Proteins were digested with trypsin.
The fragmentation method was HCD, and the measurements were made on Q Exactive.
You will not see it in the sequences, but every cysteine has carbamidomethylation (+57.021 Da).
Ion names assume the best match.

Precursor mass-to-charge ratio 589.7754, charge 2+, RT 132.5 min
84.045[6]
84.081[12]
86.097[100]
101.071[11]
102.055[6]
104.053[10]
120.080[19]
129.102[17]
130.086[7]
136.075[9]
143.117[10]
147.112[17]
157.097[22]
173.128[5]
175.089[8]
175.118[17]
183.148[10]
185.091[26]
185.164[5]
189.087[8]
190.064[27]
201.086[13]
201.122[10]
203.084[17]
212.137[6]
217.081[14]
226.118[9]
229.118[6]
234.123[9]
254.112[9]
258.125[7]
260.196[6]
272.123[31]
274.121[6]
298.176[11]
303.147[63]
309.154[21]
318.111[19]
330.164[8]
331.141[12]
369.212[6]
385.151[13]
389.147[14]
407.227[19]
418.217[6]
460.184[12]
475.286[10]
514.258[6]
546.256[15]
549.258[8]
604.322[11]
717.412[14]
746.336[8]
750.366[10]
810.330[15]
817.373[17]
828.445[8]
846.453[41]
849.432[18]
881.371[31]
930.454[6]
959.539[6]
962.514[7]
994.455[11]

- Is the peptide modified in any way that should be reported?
  Yes - oxidation on M6.

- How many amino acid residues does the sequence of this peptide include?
  10 amino acid residues.

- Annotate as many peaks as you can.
  175.118 = y1 | 418.217 = y3 | 549.258 = y4 | 810.330 = y6 | 881.371 = y7 | 994.455 = y8 | 546.256 = y9++ | 185.091 = b2 | 298.176 = b3 | 369.212 = b4 | 746.336 = y6-CH4SO | 817.373 = y7-CH4SO | 930.454 = y8-CH4SO | 514.258 = y9-CH4SO++ | 157.097 = a2 | 86.097 = imm. L/I | 104.053 = imm. M

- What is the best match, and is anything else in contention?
  SPIANM(ox)MGWR (fairly confident)

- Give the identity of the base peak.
  At m/z 86.097 the ion is imm. L/I, which denotes the immonium ion of leucine or isoleucine.

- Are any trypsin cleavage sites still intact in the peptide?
  No site was missed.